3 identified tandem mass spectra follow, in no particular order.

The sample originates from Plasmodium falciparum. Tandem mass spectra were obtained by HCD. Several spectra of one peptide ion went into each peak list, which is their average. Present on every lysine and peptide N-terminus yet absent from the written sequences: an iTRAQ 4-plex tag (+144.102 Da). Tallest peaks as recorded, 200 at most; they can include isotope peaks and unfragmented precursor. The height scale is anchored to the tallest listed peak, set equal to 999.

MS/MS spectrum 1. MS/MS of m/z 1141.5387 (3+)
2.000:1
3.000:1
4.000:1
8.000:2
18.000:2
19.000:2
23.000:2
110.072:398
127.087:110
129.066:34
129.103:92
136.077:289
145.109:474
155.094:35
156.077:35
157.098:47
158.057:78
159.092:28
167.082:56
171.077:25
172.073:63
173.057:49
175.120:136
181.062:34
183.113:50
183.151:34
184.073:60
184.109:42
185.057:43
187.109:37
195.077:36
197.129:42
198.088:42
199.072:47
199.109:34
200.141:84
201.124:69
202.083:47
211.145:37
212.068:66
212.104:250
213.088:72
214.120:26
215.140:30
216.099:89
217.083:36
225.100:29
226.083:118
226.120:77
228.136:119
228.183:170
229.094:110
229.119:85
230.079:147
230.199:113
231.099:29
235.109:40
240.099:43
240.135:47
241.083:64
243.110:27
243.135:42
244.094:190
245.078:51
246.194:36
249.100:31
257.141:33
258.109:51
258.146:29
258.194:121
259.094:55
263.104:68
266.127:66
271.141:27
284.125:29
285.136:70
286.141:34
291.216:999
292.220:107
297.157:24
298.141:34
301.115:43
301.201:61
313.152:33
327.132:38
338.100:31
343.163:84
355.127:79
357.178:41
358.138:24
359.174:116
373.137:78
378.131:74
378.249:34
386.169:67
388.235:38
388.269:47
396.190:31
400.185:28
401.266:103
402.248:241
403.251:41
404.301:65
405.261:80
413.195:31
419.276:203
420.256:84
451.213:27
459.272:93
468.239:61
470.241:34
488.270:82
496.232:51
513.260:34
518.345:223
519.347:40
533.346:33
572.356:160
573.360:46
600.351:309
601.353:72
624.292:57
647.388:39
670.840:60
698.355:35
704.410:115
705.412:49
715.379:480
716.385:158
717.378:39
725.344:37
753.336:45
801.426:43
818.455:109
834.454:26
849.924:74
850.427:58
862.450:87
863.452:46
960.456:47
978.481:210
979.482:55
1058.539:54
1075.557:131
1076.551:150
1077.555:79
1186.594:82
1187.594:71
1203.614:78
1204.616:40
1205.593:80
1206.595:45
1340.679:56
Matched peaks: 291.216: y1 +K; 419.276: y2 +Q; 518.345: y3 +V; 647.388: y4 +E; 704.410: y5 +G; 818.455: y6 +N; 1075.557: y8 +EQ; 1203.614: y9 +Q; 1340.679: y10 +H; 670.840: y10++; 849.924: y13++ +PNF; 258.194: b1 +I; 600.351: b4 +DNI; 715.379: b5 +D; 862.450: b6 +F; 1076.551: b8 +DV; 1205.593: b9 +E; 401.266: y2-H2O; 402.248: y2-NH3; 801.426: y6-NH3; 1186.594: y9-NH3; 470.241: b3-NH3; 698.355: b5-NH3; 960.456: b7-NH3; 1058.539: b8-H2O; 230.199: a1; 459.272: a3; 572.356: a4; 834.454: a6; 172.073: internal NG; 184.109: internal PN-CO; 200.141: internal NI-CO; 201.124: internal ID-CO; 202.083: internal DN-CO; 212.104: internal PN; 216.099: internal EN-CO; 226.083: internal EN-H2O; 228.136: internal NI; 229.119: internal ID; 230.079: internal DN; 231.099: internal EE-CO; 235.109: internal DF-CO; 240.099: internal QE-H2O; 241.083: internal EE-H2O; 243.110: internal QN; 244.094: internal EN; 257.141: internal FH-CO; 258.109: internal QE; 259.094: internal EE; 263.104: internal DF; 266.127: internal HQ; 285.136: internal FH; 286.141: internal GEV; 301.115: internal NGE; 343.163: internal DNI; 355.127: internal ENE-H2O; 357.178: internal EVQ; 359.174: internal FPN; 373.137: internal ENE; 378.131: internal DFD; 386.169: internal QEQ; 400.185: internal NGEV; 413.195: internal FHQ; 496.232: internal PNFH; 624.292: internal PNFHQ; 753.336: internal PNFHQE; 110.072: imm(H); 145.109: tag ion; 292.220: y1 M+1; 403.251: y2-NH3 M+1; 519.347: y3 M+1; 573.360: a4 M+1; 601.353: b4 M+1; 705.412: y5 M+1; 716.385: b5 M+1; 717.378: b5 M+2; 850.427: y13++ M+1; 863.452: b6 M+1; 1077.555: b8 M+1; 1187.594: y9-NH3 M+1; 1204.616: y9 M+1; 1206.595: b9 M+1
Leading candidate: IDNIDFDVENEEFPNFHQEQNGEVQK, secure
PTMs: only the fixed ones
Elemental formula: C144[13C]6H220N38[15N]2O52

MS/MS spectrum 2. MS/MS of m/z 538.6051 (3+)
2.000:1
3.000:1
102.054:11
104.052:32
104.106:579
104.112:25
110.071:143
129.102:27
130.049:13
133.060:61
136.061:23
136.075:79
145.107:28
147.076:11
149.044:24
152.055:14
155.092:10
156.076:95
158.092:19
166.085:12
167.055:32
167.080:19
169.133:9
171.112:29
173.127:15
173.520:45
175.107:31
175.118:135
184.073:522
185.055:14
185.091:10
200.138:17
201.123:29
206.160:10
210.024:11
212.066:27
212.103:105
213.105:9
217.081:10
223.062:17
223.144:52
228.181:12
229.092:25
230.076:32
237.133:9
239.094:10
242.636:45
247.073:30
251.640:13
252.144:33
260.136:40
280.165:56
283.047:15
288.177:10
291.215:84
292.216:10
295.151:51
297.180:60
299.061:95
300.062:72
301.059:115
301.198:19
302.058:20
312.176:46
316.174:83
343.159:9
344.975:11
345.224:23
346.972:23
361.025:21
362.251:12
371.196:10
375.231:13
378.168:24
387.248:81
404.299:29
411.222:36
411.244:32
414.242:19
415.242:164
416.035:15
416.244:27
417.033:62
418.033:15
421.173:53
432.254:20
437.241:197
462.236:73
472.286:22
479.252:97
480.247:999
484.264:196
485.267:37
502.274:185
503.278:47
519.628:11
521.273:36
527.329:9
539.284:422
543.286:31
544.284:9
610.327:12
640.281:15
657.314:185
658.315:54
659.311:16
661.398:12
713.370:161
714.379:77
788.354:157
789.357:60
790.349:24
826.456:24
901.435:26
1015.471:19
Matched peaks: 175.118: y1 +R; 312.176: y2 +H; 411.244: y3 +V; 657.314: y5 +DM; 788.354: y6 +M; 901.435: y7 +I; 1015.471: y8 +N; 316.174: b2 +GN; 415.242: b3 +V; 502.274: b4 +S; 713.370: b6 +PN; 826.456: b7 +I; 158.092: y1-NH3; 295.151: y2-NH3; 640.281: y5-NH3; 484.264: b4-H2O; 288.177: a2; 387.248: a3; 104.052: imm(M); 110.071: imm(H); 145.107: tag ion; 416.244: b3 M+1; 485.267: b4-H2O M+1; 503.278: b4 M+1; 658.315: y5 M+1; 659.311: y5 M+2; 714.379: b6 M+1; 789.357: y6 M+1; 790.349: y6 M+2
Leading candidate: GNVSPNIMDMVHR, secure
PTMs: only the fixed ones
Elemental formula: C64[13C]3H112N21[15N]O20S2

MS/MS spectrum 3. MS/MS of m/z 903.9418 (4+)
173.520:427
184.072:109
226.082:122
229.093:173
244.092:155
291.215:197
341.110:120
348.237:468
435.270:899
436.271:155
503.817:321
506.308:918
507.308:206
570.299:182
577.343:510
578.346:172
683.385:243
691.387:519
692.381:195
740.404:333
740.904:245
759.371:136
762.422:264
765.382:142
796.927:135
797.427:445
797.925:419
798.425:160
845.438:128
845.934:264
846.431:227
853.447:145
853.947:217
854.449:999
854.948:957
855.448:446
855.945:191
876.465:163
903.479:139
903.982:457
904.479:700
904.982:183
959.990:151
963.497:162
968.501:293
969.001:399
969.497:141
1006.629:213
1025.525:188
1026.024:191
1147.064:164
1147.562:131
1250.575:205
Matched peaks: 291.215: y1 +K; 348.237: y2 +G; 435.270: y3 +S; 506.308: y4 +A; 577.343: y5 +A; 691.387: y6 +N; 762.422: y7 +A; 876.465: y8 +N; 963.497: y9 +S; 1006.629: b5; 503.817: b5++; 683.385: b8++ +ETE; 740.404: b9++ +N; 797.427: b10++ +N; 854.449: b11++ +N; 968.501: b13++ +VE; 1025.525: b14++ +N; 1147.064: b16++ +NE; 845.438: b11-H2O++; 845.934: b11-NH3++; 959.990: b13-NH3++; 226.082: internal EN-H2O; 229.093: internal NN; 244.092: internal EN; 436.271: y3 M+1; 507.308: y4 M+1; 578.346: y5 M+1; 692.381: y6 M+1; 740.904: b9++ M+1; 797.925: b10++ M+1; 798.425: b10++ M+2; 846.431: b11-NH3++ M+1; 854.948: b11++ M+1; 855.448: b11++ M+2; 855.945: b11++ M+3; 969.001: b13++ M+1; 969.497: b13++ M+2; 1026.024: b14++ M+1; 1147.562: b16++ M+1
Leading candidate: KKTTDETENNNVENNEANGDSNANAASGK, secure
PTMs: only the fixed ones
Elemental formula: C133[13C]12H238N44[15N]4O59